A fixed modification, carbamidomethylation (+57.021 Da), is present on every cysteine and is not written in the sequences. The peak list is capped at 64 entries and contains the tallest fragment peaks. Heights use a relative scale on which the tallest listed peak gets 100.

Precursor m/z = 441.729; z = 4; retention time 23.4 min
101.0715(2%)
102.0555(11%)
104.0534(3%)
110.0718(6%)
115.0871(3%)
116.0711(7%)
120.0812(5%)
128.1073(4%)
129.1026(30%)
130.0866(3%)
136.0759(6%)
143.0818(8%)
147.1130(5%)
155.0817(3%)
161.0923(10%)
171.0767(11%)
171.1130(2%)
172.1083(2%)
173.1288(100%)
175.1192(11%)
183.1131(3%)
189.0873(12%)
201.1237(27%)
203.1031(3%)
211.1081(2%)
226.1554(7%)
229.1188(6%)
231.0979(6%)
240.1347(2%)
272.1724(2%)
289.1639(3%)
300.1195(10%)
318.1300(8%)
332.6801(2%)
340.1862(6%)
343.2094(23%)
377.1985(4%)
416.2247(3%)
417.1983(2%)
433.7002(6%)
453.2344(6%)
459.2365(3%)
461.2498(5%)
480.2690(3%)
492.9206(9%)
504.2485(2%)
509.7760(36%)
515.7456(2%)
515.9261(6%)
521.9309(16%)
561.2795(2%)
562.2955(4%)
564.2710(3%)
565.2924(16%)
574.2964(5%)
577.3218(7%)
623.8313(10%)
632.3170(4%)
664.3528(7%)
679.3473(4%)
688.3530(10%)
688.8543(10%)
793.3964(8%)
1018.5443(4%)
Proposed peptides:
1. SLSTEVEPKESPHPAR - firm
Modified residues: none
Calculated monoisotopic mass: 1762.8850 Da
Cleavages seen: 13 of 15
Protein: Testis-expressed protein 2 (TEX2, Q8IWB9)
Observed mass: 1762.887 Da
Order not fixed by the main ion series: S1-L2, P14-A15
Fragment annotation: a2 = 173.1288; y9++ = 509.7760; b2 = 201.1237; y3 = 343.2094; y10-H2O++ = 565.2924; y14+++ = 521.9309; ST internal = 189.0873; y1 = 175.1192; ST-H2O internal = 171.0767; imm(E) = 102.0555; STE-H2O internal = 300.1195; ST-CO internal = 161.0923; y11++ = 623.8313; y12++ iso1 = 688.8543; y12++ = 688.3530; y13+++ = 492.9206; STE internal = 318.1300; y7 = 793.3964; y6 = 664.3528; y5 = 577.3218; PK internal = 226.1554; y9+++ = 340.1862; imm(H) = 110.0718; EV internal = 229.1188; TE internal = 231.0979; y8++ = 461.2498; y10++ = 574.2964; y12-H2O++ = 679.3473; y9 = 1018.5443; y12+++ = 459.2365; y11+++ = 416.2247; b2-H2O = 183.1131; y4 = 480.2690; y5++ = 289.1639; TE-CO internal = 203.1031; STEV internal = 417.1983; EV-H2O internal = 211.1081; y3++ = 172.1083; y6++ = 332.6801

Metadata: The sample was sourced from Homo sapiens. The sample: strain: K562; material: cytoplasmic fraction; extract: total protein; method: nanoLC-MS/MS Q Exactive Plus, data-dependent. The protease used was trypsin. For these spectra the fragmentation method was HCD.